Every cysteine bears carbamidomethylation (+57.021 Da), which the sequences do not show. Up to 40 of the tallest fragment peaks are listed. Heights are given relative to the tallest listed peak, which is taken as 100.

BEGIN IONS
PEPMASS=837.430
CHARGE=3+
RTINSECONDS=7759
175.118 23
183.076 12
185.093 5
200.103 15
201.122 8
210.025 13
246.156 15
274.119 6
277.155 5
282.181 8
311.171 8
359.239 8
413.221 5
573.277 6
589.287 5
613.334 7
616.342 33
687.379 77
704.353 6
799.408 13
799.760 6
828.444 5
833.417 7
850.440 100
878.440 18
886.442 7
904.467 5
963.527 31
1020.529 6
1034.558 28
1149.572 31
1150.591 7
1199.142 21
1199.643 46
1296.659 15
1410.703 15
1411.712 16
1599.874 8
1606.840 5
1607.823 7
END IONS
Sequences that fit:
  GSFPALMLSPVNFDALYAQEIAR	near certain
Elemental formula: C115H176N28O33S | Monoisotopic mass: 2509.2675 Da | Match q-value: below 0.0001 | Protein's organism: Pseudomonas aeruginosa | Observed mass: 2509.268 Da
What each peak is: 175.118 = y1, 246.156 = y2, 359.239 = y3, 616.342 = y5, 687.379 = y6, 850.440 = y7, 963.527 = y8, 1034.558 = y9, 1149.572 = y10, 1296.659 = y11, 1410.703 = y12, 1606.840 = y14, 704.353 = b7, 904.467 = b9, 833.417 = y7-NH3, 274.119 = b3-H2O, 799.408 = b8-H2O, 886.442 = b9-H2O, 185.093 = internal SP, 200.103 = internal AQ, 201.122 = internal LS, 277.155 = internal LY, 282.181 = internal PAL, 311.171 = internal PVN, 413.221 = internal PALM, 613.334 = internal PALMLS, 1411.712 = y12 isotope

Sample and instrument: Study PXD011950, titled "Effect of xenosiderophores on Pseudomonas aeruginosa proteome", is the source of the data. The sample was taken from Pseudomonas aeruginosa PAO1. The sample: strain: PAO1; material: cell lysate; medium: iron-starvation medium. Cleaved with trypsin. Which instrument? Q Exactive.